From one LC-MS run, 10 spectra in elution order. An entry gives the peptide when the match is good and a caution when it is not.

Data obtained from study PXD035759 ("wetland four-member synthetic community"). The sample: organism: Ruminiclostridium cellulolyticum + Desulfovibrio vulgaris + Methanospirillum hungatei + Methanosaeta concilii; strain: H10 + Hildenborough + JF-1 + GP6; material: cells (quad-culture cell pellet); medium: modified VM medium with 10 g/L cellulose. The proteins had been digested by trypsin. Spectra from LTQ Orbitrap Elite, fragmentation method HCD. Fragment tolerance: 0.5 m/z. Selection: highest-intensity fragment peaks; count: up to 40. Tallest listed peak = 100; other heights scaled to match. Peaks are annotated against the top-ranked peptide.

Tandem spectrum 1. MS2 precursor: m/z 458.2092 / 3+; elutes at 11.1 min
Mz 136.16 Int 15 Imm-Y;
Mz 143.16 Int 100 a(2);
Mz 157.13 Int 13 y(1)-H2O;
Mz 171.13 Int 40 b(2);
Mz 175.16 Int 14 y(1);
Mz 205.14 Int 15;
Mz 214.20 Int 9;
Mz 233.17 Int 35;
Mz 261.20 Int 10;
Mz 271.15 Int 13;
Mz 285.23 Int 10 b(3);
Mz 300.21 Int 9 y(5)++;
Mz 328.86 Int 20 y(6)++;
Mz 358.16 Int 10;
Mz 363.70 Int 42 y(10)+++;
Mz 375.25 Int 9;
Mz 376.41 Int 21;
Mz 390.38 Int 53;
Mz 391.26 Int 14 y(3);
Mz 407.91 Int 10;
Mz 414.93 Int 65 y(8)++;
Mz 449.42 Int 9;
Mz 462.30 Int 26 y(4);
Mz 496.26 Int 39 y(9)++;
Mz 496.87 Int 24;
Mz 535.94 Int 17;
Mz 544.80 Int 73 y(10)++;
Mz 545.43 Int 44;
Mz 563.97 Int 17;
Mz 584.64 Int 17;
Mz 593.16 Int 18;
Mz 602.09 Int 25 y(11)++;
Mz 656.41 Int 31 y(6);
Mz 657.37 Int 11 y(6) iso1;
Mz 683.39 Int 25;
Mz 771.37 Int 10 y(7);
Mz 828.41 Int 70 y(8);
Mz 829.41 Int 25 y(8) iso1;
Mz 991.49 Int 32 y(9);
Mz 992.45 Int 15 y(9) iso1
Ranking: {"AVNPYGDGHASER": "highly likely"}

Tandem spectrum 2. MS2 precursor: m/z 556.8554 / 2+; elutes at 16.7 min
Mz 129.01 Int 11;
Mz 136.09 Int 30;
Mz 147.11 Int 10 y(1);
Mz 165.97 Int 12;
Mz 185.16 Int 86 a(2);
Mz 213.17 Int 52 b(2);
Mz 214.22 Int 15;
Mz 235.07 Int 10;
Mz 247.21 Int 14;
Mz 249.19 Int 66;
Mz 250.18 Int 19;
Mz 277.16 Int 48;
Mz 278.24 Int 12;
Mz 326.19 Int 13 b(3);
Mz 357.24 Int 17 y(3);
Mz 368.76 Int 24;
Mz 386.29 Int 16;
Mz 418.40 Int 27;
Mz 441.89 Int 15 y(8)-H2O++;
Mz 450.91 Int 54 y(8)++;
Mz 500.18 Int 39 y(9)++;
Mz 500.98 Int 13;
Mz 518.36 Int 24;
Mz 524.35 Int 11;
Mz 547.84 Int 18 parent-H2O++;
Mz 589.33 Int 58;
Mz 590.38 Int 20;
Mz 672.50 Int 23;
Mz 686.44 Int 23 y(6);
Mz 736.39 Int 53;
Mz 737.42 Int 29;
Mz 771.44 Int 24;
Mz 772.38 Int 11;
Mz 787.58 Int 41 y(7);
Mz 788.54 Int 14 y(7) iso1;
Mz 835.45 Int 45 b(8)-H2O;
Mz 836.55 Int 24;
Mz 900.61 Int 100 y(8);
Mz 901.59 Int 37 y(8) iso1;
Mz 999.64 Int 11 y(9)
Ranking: {"IVLTSNKPLK": "almost certain"}

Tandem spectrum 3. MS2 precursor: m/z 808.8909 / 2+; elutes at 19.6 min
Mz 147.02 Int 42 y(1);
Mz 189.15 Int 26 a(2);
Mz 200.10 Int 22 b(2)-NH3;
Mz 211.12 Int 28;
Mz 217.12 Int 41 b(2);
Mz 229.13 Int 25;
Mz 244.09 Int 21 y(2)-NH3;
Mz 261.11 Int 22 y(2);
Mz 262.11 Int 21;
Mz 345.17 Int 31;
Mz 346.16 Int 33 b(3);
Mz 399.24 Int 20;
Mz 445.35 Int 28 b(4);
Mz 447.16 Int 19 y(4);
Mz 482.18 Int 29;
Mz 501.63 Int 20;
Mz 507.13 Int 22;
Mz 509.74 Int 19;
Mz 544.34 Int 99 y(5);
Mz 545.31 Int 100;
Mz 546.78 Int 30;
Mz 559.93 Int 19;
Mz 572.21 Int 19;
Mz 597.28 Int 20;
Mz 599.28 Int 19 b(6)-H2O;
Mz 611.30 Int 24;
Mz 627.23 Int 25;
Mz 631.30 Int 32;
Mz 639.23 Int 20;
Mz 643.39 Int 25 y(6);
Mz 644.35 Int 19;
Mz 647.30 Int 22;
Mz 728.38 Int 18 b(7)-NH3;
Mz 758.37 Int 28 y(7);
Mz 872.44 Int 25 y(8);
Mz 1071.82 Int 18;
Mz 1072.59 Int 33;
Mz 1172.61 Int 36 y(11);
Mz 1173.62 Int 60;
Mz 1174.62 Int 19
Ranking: {"SEQ[+0.9840]VTAQNDVPSVNK": "highly likely", "SEQVTAQ[+0.9840]NDVPSVNK": "less likely"}

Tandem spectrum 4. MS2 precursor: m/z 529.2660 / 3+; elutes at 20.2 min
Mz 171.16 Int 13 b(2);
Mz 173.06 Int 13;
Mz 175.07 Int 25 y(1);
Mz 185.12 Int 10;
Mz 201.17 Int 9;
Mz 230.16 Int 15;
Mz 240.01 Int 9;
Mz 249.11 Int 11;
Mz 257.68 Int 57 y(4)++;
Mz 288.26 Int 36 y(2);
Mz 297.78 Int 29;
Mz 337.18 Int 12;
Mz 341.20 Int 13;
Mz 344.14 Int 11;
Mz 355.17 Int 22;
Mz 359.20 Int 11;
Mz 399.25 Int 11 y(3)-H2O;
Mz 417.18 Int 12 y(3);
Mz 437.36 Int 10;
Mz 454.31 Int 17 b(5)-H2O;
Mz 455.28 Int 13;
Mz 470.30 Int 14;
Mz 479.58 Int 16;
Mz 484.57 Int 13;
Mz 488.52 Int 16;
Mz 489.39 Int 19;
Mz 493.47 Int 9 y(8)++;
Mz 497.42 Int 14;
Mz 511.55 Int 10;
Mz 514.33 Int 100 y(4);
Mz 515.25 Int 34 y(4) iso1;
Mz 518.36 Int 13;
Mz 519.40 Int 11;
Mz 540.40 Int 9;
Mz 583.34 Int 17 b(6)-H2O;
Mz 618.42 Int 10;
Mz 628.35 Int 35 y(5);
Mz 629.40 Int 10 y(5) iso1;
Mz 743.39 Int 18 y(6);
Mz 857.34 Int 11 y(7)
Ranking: {"IGTTVEQNDNPQ[+0.9840]IR": "almost certain"}

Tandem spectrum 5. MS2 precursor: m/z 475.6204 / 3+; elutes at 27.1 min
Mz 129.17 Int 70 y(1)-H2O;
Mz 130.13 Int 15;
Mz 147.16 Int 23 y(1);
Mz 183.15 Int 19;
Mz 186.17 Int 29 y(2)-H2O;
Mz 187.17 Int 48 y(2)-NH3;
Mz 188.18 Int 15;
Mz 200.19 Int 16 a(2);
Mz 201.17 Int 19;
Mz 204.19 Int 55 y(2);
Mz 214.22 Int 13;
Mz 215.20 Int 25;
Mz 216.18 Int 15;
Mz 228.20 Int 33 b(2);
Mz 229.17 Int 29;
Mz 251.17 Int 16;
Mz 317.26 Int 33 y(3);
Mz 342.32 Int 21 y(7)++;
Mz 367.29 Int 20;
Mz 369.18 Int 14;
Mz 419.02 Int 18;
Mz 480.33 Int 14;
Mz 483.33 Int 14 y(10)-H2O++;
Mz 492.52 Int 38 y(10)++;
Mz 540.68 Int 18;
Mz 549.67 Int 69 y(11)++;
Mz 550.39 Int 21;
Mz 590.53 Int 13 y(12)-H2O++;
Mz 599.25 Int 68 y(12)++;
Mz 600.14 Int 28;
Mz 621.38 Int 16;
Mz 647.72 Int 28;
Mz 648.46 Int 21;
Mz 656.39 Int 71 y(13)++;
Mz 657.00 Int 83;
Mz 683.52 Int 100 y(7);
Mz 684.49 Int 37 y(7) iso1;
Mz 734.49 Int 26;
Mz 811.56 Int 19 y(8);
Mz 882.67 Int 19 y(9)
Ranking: {"INVN[+0.9840]TAKPGLVIGK": "about even", "IN[+0.9840]VNTAKPGLVIGK": "about even"}

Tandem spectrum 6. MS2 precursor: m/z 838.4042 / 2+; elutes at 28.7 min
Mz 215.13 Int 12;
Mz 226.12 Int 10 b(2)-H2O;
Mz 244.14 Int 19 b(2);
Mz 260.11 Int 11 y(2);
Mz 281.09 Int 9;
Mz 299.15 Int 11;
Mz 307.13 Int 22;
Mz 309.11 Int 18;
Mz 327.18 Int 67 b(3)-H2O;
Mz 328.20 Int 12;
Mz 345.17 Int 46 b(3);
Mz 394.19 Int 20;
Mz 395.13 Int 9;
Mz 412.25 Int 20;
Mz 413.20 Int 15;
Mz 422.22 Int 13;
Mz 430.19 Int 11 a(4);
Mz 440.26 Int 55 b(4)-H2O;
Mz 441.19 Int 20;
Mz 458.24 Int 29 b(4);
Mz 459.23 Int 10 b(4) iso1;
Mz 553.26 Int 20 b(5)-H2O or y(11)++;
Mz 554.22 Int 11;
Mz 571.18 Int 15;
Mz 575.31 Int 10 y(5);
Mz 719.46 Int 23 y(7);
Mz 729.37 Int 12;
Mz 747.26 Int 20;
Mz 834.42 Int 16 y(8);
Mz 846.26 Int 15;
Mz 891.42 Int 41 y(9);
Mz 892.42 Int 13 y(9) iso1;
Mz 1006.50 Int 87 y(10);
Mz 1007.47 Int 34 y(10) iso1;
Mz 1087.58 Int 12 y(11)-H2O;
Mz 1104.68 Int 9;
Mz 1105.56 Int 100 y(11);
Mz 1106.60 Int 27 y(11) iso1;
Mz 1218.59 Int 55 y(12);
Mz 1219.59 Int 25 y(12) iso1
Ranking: {"ENTIIVDGN[+0.9840]GSAEDIK": "almost certain"}

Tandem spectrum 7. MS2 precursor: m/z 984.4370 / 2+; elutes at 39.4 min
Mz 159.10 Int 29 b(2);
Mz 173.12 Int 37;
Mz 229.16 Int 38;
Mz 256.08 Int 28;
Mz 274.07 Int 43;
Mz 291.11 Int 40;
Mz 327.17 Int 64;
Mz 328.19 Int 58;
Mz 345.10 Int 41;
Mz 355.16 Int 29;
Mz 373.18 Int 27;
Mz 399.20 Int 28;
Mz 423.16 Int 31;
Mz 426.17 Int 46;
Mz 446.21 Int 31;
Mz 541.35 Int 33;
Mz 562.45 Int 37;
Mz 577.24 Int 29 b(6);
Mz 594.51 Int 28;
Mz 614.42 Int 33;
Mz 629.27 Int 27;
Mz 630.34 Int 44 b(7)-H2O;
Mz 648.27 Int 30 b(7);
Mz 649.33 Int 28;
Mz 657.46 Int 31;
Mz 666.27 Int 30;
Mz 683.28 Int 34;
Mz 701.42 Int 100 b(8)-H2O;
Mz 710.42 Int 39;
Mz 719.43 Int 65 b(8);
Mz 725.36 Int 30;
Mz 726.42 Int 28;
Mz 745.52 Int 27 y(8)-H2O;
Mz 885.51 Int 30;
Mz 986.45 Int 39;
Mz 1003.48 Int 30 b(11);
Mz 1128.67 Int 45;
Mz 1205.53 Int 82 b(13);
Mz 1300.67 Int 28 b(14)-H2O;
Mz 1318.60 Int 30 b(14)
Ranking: {"TGTSDDAAGNLSDLTAGDTVS": "highly likely"}

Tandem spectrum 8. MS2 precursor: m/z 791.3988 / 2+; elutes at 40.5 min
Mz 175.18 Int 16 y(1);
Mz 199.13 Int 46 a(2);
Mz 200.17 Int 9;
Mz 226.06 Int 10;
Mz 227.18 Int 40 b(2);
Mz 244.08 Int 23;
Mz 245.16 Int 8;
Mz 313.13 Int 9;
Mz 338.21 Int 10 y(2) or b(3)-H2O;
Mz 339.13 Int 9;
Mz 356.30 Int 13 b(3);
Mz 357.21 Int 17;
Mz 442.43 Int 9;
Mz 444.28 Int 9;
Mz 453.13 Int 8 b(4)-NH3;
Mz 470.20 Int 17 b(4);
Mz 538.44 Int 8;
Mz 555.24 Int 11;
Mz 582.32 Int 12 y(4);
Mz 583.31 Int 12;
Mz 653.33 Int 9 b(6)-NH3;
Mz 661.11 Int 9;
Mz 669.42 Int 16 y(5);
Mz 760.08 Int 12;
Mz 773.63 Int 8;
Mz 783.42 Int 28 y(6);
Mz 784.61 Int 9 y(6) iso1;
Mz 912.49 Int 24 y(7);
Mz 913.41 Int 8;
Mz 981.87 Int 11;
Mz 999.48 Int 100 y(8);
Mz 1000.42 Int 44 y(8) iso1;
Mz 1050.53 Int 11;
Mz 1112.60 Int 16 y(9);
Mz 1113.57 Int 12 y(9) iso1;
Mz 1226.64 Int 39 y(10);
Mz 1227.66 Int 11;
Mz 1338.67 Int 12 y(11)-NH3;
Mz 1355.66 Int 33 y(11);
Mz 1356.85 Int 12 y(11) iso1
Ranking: {"LLENISQ[+0.9840]NSPFYR": "highly likely", "LLENISQN[+0.9840]SPFYR": "less likely"}

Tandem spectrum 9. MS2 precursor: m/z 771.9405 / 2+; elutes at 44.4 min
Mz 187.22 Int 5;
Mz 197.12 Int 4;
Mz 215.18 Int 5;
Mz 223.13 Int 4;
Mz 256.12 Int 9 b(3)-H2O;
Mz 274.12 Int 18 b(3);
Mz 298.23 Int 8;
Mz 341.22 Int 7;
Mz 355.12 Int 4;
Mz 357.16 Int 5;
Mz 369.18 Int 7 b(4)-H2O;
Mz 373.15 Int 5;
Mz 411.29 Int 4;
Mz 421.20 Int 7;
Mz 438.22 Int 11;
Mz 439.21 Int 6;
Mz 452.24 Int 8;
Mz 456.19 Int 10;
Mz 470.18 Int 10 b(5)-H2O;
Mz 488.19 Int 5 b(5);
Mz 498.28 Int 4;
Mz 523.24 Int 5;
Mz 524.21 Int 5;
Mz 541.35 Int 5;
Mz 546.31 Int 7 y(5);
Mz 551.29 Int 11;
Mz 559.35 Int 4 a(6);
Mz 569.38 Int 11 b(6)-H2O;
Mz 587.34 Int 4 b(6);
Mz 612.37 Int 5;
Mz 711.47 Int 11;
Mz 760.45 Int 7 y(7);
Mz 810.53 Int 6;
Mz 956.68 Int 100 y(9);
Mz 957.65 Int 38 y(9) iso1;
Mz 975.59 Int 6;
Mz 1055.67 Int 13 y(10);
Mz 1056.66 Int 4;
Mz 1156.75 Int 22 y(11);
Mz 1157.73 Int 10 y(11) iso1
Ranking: {"GDTITVPVTLSNVVK": "highly likely"}

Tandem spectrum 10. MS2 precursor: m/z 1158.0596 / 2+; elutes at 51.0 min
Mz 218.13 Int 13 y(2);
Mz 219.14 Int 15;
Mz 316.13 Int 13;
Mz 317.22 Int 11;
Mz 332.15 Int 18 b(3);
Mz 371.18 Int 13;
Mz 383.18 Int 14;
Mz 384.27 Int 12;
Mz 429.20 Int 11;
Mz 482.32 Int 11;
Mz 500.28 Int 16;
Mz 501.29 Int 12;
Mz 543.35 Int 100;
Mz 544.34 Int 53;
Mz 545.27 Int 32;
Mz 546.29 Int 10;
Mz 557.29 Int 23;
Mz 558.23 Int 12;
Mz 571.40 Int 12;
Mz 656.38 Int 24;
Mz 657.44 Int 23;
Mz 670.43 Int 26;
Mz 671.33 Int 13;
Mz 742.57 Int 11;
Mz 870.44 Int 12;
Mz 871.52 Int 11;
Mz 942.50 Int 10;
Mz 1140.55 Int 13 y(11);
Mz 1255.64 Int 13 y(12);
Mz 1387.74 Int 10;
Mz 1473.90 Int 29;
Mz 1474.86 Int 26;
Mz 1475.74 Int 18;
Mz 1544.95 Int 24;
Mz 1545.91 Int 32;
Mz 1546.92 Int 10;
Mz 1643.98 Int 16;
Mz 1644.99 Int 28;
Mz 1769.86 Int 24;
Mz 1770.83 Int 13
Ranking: {"IAFVNPADVMDFDNATVSSTAK as its M+2 isotope": "about even"}